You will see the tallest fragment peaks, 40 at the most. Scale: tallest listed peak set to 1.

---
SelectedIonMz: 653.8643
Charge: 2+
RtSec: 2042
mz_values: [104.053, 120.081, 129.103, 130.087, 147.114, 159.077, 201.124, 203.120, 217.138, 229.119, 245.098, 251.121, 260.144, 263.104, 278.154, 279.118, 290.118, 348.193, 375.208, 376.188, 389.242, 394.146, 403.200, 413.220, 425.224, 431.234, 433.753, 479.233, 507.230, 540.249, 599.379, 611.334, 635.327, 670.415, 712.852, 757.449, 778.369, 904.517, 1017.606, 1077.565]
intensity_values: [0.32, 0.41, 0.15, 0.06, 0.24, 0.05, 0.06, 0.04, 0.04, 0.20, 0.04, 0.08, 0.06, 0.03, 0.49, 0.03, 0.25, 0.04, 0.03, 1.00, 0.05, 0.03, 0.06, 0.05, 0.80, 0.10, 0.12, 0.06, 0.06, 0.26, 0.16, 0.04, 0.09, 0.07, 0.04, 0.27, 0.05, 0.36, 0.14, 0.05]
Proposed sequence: TGMLFSAPIIEK
Conf.: high
Close rivals: none in contention
Mods: none
Formula: C60H99N13O17S
Monoisotopic mass: 1305.7003 Da
Mass error: +10.5 ppm
Protein: hydroxymethylpyrimidine kinase (thiD, Q72DJ8)
Peak annotations: {"imm M": 104.053, "imm F": 120.081, "y1-H2O": 129.103, "y1-NH3": 130.087, "y1": 147.114, "b2": 159.077, "b3": 290.118, "internal-LFS": 348.193, "a4": 375.208, "y3": 389.242, "b4": 403.200, "internal-MLFS": 479.233, "y5": 599.379, "y6": 670.415, "y7": 757.449, "y8": 904.517, "y9": 1017.606}

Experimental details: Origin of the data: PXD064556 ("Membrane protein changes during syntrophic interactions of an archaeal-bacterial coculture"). Species in the dataset: Nitratidesulfovibrio vulgaris str. Hildenborough and Methanococcus maripaludis S2. Conditions of this sample: material: whole cells; medium: CCMA medium, anaerobic, 37 °C; time: stationary phase. Peptides were produced with trypsin as the protease. The measurements used Orbitrap Exploris 480 as the mass spectrometer and HCD for fragmentation.